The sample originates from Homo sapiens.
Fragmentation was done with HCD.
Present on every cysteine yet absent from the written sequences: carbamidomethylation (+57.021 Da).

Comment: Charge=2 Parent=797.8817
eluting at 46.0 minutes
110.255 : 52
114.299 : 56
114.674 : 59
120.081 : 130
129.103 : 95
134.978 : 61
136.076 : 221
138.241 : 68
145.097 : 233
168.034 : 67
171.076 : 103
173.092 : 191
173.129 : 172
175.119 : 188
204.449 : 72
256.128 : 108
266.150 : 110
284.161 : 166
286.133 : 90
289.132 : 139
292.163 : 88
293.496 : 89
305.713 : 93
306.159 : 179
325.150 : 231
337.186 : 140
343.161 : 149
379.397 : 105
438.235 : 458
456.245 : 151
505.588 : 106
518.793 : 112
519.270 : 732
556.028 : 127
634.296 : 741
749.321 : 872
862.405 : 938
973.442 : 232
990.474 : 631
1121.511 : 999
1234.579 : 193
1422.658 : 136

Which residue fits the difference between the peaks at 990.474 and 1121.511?
The separation is 131.037, consistent with methionine (M) at residue mass 131.040.

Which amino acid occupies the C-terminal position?
Arginine (R)

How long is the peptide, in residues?
The peptide has 14 residues.

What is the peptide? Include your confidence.
1. TATSLMQIDDNVMR	high, 99%

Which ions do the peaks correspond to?
1121.511: y9; 862.405: y7; 749.321: y6; 634.296: y5; 519.270: y4; 990.474: y8; 145.097: a2; 973.442: y8-17; 1234.579: y10; 173.092: b2; 175.119: y1; 306.159: y2; 456.245: b5-18; 343.161: b4-18; 289.132: y2-17; 1422.658: y12; 256.128: b3-18